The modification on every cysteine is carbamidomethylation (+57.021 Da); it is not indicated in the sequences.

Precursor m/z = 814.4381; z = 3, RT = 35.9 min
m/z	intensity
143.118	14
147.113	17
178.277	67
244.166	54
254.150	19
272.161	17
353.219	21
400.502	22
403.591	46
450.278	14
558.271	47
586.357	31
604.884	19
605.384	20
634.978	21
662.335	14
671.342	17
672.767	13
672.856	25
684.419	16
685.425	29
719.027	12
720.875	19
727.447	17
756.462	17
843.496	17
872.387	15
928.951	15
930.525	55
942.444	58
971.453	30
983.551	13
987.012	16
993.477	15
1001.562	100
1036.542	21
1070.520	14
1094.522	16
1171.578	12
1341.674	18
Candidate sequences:
#1 GLTVVTRSPDSNNVASSAVGTALPK (prob. 90%)
Formula: C103H177N31O37
Share of listed intensity explained: 48%
Bonds covered: 11 of 24
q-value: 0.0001
Precursor neutral mass: 2440.292 Da
Stretches of unproven order: G1-T3, V4-R7, S8-N13, G20-L23
Labelled peaks:
143.118	14	a2
147.113	17	y1
178.277	67	?
244.166	54	y2
254.150	19	b3-H2O
272.161	17	b3
353.219	21	b4-H2O
400.502	22	?
403.591	46	?
450.278	14	?
558.271	47	?
586.357	31	y6
604.884	19	?
605.384	20	?
634.978	21	?
662.335	14	b13-H2O^2+
671.342	17	b13^2+
672.767	13	?
672.856	25	?
684.419	16	?
685.425	29	y7
719.027	12	?
720.875	19	b14^2+
727.447	17	b7
756.462	17	y8
843.496	17	y9
872.387	15	?
928.951	15	?
930.525	55	y10
942.444	58	?
971.453	30	?
983.551	13	y11-H2O
987.012	16	?
993.477	15	?
1001.562	100	y11
1036.542	21	?
1070.520	14	?
1094.522	16	?
1171.578	12	?
1341.674	18	b13

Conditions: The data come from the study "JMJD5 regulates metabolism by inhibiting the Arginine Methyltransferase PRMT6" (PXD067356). Species in the dataset: Homo sapiens and Mus musculus. The study asks how the dioxygenase JMJD5 acts on its targets and identifies arginine hydroxylation of ISY1, which then inhibits PRMT6. These runs analyse ISY1 in the presence of wild-type or catalytically dead JMJD5, in triplicate, presumably to detect the JMJD5-dependent hydroxylation. Experimental condition: genotype: JMJD5 wild type. The digest was prepared with trypsin. Spectra were acquired by HCD fragmentation; the instrument was Orbitrap Fusion Lumos.